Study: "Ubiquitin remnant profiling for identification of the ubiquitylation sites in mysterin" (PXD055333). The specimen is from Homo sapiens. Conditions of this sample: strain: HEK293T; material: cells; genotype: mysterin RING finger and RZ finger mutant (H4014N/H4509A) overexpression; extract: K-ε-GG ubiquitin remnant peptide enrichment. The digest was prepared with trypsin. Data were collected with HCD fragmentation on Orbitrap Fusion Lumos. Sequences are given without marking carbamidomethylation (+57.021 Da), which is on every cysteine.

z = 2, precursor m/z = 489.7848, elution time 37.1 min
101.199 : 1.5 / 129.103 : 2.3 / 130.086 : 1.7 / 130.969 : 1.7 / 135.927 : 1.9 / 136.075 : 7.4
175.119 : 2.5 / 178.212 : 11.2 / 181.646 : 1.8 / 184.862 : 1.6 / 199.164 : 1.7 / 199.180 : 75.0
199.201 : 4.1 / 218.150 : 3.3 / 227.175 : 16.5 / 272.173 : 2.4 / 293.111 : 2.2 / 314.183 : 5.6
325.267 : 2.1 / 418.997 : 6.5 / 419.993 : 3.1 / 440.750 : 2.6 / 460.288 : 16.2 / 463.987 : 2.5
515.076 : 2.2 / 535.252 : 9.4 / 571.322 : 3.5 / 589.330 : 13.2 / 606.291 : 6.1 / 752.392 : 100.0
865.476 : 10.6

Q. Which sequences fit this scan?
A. LIYEK[+114.0429]AK
Probability correct: 99%

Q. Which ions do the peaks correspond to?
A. 218.150 y2 | 460.288 y3 | 589.330 y4 | 752.392 y5 | 865.476 y6 | 227.175 b2 | 129.103 y1-18 | 130.086 y1-17 | 571.322 y4-18 | 199.180 a2 | 293.111 internal YE | 314.183 internal K[+114.0429]A | 535.252 internal YEK[+114.0429] | 606.291 internal YEK[+114.0429]A | 136.075 imm Y

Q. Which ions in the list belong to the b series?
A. b2.